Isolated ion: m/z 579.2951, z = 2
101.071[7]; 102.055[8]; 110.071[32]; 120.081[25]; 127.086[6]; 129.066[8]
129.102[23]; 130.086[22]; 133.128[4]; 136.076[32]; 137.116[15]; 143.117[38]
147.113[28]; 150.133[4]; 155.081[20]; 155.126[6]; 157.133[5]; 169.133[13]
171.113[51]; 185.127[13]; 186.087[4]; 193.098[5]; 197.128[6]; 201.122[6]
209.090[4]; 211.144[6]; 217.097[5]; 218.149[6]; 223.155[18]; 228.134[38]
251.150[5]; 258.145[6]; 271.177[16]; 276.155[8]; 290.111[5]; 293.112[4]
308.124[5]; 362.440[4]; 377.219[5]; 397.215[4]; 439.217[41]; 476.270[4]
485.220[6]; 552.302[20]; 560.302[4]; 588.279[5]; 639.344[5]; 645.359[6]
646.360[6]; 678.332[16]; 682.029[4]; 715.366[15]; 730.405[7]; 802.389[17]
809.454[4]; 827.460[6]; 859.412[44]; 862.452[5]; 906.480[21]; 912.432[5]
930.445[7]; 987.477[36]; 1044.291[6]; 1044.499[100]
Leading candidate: IGGAGSYIYEK 99%
Mods: none; Calculated monoisotopic mass: 1156.5764 Da; Mass error: -0.7 ppm; Explained intensity: 60%; Species: Homo sapiens; Residues whose order the peaks leave open: G5-S6
Fragment annotation: 1044.499 = y10, 171.113 = b2, 859.412 = y7, 439.217 = y3, 143.117 = a2, 228.134 = b3, 987.477 = y9, 136.076 = Imm-Y, 147.113 = y1, 129.102 = y1-H2O, 130.086 = y1-NH3, 552.302 = y4, 715.366 = y5, 102.055 = Imm-E, 276.155 = y2, 129.066 = GA internal, 101.071 = GA-CO internal, 258.145 = y2-H2O, 290.111 = GSY-H2O internal, 588.279 = b7-H2O, 308.124 = GSY internal, 293.112 = YE internal, 186.087 = GGA internal

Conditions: Species: Homo sapiens. Conditions of this sample: material: cultured cells; method: SILAC triplex (light, medium, heavy), Q Exactive HCD DDA; mixed cell types: embryonic stem cells, embryonic stem cell-derived MSC, bone marrow-derived MSC; extract: nuclear protein fraction; fraction: 6. The spectra were recorded with HCD fragmentation.